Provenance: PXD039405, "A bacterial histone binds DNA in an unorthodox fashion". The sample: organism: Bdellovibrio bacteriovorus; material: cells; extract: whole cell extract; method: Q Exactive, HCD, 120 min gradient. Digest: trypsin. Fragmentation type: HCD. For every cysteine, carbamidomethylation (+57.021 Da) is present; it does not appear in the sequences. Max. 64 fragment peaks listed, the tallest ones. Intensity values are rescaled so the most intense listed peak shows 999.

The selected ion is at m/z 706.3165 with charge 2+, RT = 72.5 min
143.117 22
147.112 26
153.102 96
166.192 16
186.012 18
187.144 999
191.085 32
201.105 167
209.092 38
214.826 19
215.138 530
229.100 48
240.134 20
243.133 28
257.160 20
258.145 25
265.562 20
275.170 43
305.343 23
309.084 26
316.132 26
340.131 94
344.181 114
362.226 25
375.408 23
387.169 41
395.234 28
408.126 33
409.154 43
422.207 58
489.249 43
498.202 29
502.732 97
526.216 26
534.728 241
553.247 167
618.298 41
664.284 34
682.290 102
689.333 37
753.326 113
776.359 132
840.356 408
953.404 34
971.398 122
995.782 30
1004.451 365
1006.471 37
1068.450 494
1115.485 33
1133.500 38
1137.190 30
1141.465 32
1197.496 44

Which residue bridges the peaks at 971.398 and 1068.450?
The match is proline (P): gap 97.052, residue mass 97.053.

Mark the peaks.
147.11 -> y1, 275.17 -> y2, 422.21 -> y3, 553.25 -> y4, 682.29 -> y5, 753.33 -> y6, 840.36 -> y7, 971.40 -> y8, 1068.45 -> y9, 534.73 -> y9(2+), 1197.50 -> y10, 215.14 -> b2, 344.18 -> b3, 257.16 -> y2-H2O, 258.15 -> y2-NH3, 489.25 -> y4-CH4SO, 664.28 -> y5-H2O, 776.36 -> y7-CH4SO, 1004.45 -> y9-CH4SO, 502.73 -> y9-CH4SO(2+), 526.22 -> y9-NH3(2+), 1133.50 -> y10-CH4SO, 187.14 -> a2, 201.11 -> PM-CO internal, 229.10 -> PM internal, 243.13 -> LE internal, 316.13 -> PMS internal, 387.17 -> PMSA internal, 408.13 -> EMM[Oxidation] internal

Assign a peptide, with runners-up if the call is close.
TLEPMSAEMM[Oxidation]QK
Estimated probability: 0.95
Not ruled out: none

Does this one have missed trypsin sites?
No site was missed.

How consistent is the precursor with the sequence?
m/z (calc) = 706.3169; error = -0.6 ppm.

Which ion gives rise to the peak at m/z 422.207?
mz=422.207; ion=y3; description=the last 3 residues (MQK), charge 1+